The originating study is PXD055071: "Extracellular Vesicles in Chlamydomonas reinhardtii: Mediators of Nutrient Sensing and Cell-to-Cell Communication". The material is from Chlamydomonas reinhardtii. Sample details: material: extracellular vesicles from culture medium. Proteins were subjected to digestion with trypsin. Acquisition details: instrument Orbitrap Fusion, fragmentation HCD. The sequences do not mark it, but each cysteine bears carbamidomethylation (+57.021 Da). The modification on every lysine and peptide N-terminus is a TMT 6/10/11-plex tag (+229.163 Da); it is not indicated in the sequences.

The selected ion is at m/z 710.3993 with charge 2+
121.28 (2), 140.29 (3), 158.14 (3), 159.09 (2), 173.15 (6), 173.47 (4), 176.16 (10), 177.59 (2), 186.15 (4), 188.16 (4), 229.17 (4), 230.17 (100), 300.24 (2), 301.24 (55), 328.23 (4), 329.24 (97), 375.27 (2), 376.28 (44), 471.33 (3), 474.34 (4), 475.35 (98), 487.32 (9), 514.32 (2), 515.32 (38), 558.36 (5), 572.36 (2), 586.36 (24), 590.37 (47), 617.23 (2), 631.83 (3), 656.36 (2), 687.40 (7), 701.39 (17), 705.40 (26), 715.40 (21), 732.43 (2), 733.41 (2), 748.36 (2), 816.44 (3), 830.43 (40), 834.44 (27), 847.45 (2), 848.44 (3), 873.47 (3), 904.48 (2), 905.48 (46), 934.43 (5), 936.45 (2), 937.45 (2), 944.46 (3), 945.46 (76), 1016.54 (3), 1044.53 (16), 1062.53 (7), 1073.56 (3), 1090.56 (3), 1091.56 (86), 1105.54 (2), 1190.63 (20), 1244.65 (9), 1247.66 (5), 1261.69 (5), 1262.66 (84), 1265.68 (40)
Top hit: VWAEDDVK, very strong, 99%
PTMs: only the fixed ones
Chemical formula: C59[13C]8H104N12[15N]2O19
Calculated monoisotopic mass: 1418.7811 Da
Precursor error: +2.1 ppm
Share of listed intensity explained: 76%
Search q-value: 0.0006
Protein: 60S ribosomal protein L18a (CHLRE_01g047750v5, A8HN50)
Annotated peaks: Imm-W = 159.09; tag ion = 230.17; a1 = 301.24; b1 = 329.24; y1 = 376.28; y2 = 475.35; a2 = 487.32; b2 = 515.32; a3 = 558.36; y3-H2O = 572.36; b3 = 586.36; y3 = 590.37; parent-H2O(2+) = 701.39; y4 = 705.40; b4 = 715.40; y5-H2O = 816.44; b5 = 830.43; y5 = 834.44; y6 = 905.48; b6 = 945.46; b7 = 1044.53; y7 = 1091.56